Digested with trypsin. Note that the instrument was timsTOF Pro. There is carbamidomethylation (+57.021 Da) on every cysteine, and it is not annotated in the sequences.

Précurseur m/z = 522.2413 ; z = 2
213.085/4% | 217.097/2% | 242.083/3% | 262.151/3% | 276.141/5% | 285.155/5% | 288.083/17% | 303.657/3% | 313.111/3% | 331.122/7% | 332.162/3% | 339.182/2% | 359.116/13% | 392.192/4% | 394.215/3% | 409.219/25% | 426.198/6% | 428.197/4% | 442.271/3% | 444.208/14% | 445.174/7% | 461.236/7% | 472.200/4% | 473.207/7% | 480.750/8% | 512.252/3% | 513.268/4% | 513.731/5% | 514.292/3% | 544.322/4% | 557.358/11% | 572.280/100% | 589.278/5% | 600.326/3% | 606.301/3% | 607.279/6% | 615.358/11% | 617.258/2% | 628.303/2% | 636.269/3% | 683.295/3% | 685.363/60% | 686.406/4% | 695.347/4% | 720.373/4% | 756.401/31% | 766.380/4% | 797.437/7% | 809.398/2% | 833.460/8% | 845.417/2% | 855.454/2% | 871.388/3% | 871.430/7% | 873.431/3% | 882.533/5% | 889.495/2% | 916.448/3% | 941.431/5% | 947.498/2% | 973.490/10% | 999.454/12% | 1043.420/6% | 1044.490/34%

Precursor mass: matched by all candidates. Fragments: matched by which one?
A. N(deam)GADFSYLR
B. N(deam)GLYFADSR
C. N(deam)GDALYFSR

C. A count of matched b and y ions gives 3 for A, 2 for B and 9 for C.

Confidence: confident
Matched peaks: 572.28 (y4), 685.36 (y5), 756.40 (y6), 409.22 (y3), 288.08 (b3), 444.21 (a5), 359.12 (b4), 871.43 (y7), 331.12 (a4), 513.73 (precursor-NH3²⁺), 392.19 (y3-NH3), 472.20 (b5), 262.15 (y2), 617.26 (b6-H2O)